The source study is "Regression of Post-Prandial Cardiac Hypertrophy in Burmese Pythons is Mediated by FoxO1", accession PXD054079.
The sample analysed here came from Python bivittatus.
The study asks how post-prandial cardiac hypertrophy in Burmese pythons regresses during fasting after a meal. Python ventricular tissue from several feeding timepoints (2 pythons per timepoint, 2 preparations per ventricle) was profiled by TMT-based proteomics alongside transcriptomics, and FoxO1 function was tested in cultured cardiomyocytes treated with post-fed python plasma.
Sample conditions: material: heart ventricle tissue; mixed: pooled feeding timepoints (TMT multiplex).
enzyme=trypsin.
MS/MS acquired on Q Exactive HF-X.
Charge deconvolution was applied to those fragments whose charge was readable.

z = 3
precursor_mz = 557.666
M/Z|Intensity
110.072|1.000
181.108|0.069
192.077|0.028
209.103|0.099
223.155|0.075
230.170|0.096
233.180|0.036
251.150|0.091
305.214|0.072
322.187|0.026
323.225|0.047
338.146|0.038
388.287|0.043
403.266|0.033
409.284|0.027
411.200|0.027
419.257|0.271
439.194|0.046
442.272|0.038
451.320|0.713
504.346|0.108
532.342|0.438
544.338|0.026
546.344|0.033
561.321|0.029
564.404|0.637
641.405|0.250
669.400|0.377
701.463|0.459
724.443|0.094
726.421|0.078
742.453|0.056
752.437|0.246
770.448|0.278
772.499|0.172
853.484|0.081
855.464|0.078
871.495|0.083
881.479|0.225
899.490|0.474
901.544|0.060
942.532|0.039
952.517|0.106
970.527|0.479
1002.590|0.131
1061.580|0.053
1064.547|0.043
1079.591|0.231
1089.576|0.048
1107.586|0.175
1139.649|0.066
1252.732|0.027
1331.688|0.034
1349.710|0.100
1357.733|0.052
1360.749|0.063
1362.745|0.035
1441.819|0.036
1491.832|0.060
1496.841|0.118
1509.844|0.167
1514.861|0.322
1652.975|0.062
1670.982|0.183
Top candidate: [TMTpro]-NLHTEAHLK[TMTpro]
Est. probability: 99%
PTMs: a TMTpro tag on the N-terminus and a TMTpro tag on K9; Formula: C62[13C]14H125N17[15N]4O20; Backbone bonds with an ion: 8 of 8; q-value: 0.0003; From protein: Titin (TTN, A0A9F5I8Y1); Protein's organism: Python bivittatus; Order not fixed by the main ion series: none
Peak labels:
immonium H	110.072
y1	451.320
y2	564.404
b6	970.527
b5	899.490
y3	701.463
b2	532.342
b3	669.400
b4	770.448
b1	419.257
a3	641.405
b4-H2O	752.437
a7	1079.591
b5-H2O	881.479
precursor	1670.982
b7	1107.586
y4	772.499
y6	1002.590
a2	504.346
b6-H2O	952.517
internal AH	209.103
internal LH	251.150
a5	871.495
internal LH-CO	223.155
whole tag	305.214
internal AH-CO	181.108
y7	1139.649
y5	901.544
a4	742.453
b7-H2O	1089.576
internal HTEA	439.194
a6	942.532
internal EAH	338.146
y5-H2O++	442.272
y7-H2O++	561.321
y8	1252.732
internal AHL	322.187